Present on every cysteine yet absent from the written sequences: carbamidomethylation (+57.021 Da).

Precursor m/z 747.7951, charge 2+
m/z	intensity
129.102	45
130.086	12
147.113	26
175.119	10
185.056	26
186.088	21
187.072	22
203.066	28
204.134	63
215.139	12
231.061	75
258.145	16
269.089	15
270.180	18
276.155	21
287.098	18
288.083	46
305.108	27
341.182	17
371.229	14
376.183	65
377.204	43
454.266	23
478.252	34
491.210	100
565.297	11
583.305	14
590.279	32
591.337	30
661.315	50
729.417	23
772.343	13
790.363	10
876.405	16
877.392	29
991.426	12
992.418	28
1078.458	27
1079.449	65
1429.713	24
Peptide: DDGQSDSQ[+0.9840]AVDGDGK
Conf.: 95%
Elemental formula: C56H87N17O31
Calculated monoisotopic mass: 1493.5754 Da
Cleavages seen: 12 of 14
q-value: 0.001
From protein: Chromogranin-A (Chga, P26339)
Protein positions: 276-290
Taxon: Mus musculus
Neutral mass: 1493.576 Da
Residues whose order the peaks leave open: G12-D13
Peak assignments:
129.102,y1-H2O
130.086,y1-NH3
147.113,y1
186.088,internal-GQ
203.066,a2
204.134,y2
231.061,b2
288.083,b3
376.183,y4
491.210,y5
590.279,y6
661.315,y7
772.343,y8-H2O
790.363,y8
877.392,y9
992.418,y10
1079.449,y11

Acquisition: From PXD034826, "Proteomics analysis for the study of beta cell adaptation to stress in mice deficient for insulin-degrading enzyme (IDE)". Sample species: Mus musculus. Conditions of this sample: strain: NOD; material: pancreatic islets. For digestion, trypsin was used. MS used: timsTOF. Multiply charged fragments may be listed at their singly charged m/z, since the data were charge-deconvoluted.